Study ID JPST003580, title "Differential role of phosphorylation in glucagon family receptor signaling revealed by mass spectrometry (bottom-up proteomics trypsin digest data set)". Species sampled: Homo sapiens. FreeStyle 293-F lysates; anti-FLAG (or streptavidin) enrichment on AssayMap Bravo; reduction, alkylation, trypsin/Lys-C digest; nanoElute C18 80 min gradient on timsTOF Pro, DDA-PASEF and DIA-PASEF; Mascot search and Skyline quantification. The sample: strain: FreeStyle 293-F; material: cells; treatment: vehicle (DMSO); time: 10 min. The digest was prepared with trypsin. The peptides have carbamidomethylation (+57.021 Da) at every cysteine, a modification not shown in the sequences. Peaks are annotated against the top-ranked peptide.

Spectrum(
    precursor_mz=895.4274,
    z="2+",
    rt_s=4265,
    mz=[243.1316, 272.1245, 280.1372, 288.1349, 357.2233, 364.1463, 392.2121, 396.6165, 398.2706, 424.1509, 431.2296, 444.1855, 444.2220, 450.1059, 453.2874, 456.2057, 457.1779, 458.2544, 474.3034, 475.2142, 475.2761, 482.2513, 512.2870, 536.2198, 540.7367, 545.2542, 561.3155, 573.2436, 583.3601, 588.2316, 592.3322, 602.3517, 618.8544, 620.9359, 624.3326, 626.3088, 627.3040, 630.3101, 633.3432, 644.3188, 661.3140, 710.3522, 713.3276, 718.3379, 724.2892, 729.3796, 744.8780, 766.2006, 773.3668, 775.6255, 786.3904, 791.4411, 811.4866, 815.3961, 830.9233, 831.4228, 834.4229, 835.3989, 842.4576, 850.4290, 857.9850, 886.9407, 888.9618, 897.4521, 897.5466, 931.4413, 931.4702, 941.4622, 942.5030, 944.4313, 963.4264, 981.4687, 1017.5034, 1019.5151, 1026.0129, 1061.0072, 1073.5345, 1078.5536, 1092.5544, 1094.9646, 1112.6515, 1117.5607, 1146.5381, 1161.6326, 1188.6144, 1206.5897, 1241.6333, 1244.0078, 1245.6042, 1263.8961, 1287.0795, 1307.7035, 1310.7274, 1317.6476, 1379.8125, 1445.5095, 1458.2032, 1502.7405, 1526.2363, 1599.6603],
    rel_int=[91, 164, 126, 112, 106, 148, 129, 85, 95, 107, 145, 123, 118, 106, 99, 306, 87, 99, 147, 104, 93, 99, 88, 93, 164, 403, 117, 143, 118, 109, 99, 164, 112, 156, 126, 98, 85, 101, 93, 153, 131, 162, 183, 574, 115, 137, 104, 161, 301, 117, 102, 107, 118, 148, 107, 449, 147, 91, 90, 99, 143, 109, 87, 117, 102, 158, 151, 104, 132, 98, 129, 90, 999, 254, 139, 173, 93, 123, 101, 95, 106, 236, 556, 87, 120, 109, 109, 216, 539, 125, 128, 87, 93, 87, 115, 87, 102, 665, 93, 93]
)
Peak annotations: y5 at 661.3140 | y6 +G at 718.3379 | y7 +L at 831.4228 | y8 +W at 1017.5034 | y9 +E at 1146.5381 | y10 +V at 1245.6042 | y12 +WA at 1502.7405 | b2 +WT at 288.1349 | b4 +WA at 545.2542 | b5 +V at 644.3188 | b6 +E at 773.3668 | b3-18 at 456.2057 | b5-18 at 626.3088
Assignment: WTWAVEWLGDELER (0.99)
Modifications: none; Elemental formula: C84H116N20O24; Mass error: -3.8 ppm; Backbone bonds with an ion: 7 of 13; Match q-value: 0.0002; Observed mass: 1788.840 Da; Stretches of unproven order: W1-T2, W3-A4, D10-R14